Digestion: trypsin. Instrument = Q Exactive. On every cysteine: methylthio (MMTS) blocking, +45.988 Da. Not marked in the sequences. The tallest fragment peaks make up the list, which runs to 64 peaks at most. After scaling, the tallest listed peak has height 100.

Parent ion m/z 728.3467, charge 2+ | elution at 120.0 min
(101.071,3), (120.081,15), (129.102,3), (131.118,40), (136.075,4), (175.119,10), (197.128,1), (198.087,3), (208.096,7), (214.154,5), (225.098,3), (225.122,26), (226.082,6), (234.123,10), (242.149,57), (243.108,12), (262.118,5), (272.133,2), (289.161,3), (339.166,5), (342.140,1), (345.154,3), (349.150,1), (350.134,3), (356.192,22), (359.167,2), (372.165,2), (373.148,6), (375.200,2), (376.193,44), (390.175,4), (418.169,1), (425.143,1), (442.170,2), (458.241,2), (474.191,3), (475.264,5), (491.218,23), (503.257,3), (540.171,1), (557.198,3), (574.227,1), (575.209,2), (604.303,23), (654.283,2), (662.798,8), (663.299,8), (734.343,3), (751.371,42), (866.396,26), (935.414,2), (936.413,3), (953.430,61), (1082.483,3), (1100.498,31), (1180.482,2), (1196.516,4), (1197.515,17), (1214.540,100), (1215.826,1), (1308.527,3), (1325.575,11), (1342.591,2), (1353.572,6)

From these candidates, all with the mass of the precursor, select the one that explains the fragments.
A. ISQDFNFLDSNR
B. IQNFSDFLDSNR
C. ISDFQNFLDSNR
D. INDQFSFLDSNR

IQNFSDFLDSNR, listed as B. Compare the matched b and y ions: 7 for A, 14 for B, 7 for C and 7 for D.

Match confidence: firm
Peak identities: 101.071 Imm-Q; 120.081 Imm-F; 175.119 y1; 214.154 a2; 225.122 b2-17; 234.123 internal NF-28; 242.149 b2; 243.108 internal QN; 262.118 internal NF; 272.133 y2-17; 289.161 y2; 339.166 b3-17; 349.150 internal NFS; 350.134 internal FSD; 356.192 b3; 359.167 y3-17; 376.193 y3; 390.175 internal QNF; 474.191 y4-17; 475.264 a4; 491.218 y4; 503.257 b4; 604.303 y5; 662.798 y11-18(2+); 663.299 y11-18(2+)+i; 734.343 y6-17; 751.371 y6; 866.396 y7; 935.414 y8-18; 953.430 y8; 1082.483 y9-18; 1100.498 y9; 1197.515 y10-17; 1214.540 y10; 1325.575 y11-17; 1342.591 y11